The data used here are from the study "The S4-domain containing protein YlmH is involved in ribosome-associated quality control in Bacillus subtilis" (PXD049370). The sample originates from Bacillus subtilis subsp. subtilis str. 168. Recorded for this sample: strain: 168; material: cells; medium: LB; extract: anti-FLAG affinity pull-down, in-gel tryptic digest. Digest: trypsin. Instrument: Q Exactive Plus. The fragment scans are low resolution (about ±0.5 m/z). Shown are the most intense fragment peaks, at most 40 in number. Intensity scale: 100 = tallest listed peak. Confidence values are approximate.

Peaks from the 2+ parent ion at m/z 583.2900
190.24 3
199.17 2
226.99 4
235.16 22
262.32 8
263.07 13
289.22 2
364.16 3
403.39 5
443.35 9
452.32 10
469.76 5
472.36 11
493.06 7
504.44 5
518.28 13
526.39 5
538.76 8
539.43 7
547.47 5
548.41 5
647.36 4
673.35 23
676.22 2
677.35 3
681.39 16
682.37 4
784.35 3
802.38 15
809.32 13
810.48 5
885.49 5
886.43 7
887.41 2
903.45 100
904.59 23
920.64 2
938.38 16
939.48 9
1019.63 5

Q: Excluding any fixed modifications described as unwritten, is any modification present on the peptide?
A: No, none to report.

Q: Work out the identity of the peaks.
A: 262.32 y2 +DK, 472.36 y4 +PI, 673.35 y6 +NS, 802.38 y7 +E, 903.45 y8 +T, 452.32 y8²⁺, 263.07 b2 +YV, 364.16 b3 +T, 1019.63 b9, 784.35 y7-H2O, 885.49 y8-H2O, 443.35 y8-H2O²⁺, 676.22 b6-H2O, 677.35 b6-NH3, 235.16 a2

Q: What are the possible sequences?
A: YVTENSPIDK
Confidence in the match: 0.99

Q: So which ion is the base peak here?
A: At m/z 903.45 the ion is y8, which denotes the last 8 residues (TENSPIDK), charge 1+.

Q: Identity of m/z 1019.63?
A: m/z 1019.63 = b9; the first 9 residues (YVTENSPID), charge 1+.

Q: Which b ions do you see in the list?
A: b2, b3 and b9.